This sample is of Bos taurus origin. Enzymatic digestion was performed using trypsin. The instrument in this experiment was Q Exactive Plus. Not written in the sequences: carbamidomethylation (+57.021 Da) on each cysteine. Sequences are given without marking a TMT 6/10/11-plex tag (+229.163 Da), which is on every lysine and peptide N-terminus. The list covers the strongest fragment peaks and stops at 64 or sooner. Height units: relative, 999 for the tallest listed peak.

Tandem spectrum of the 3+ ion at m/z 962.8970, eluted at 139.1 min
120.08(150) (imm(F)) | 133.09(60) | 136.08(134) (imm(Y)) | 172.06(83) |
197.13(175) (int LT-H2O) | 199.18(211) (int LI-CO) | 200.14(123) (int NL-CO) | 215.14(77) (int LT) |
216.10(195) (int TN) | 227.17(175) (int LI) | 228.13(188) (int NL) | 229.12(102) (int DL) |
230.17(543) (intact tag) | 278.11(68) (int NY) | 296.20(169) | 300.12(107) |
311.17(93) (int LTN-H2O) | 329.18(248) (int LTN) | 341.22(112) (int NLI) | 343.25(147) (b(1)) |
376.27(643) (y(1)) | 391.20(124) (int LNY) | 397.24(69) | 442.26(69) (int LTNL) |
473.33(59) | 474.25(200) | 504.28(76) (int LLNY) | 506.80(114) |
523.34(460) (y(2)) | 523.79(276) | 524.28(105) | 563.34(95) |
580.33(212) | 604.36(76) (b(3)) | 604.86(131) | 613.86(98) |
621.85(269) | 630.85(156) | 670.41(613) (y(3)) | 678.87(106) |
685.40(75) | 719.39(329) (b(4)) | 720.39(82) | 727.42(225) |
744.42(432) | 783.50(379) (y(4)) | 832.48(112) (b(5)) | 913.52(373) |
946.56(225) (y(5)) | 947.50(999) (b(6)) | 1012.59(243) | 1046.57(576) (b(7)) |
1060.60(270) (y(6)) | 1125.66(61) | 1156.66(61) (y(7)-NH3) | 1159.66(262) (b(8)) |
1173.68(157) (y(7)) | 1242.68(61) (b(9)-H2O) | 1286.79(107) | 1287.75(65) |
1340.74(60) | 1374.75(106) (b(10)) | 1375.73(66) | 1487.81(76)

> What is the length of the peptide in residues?
Residue count: 20.

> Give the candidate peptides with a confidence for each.
  LFNDLDVLTNLILLNYIFFK, 0.99

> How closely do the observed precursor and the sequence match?
With a calculated m/z of 962.8977, the error comes to -0.7 ppm.

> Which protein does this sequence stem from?
Serpin A3-7 (SERPINA3-7, A2I7N3), residues 192 to 211.

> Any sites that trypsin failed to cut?
No missed cleavages.

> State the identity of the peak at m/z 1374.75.
The ion at m/z 1374.75 is b(10), corresponding to the first 10 residues (LFNDLDVLTN), charge 1+.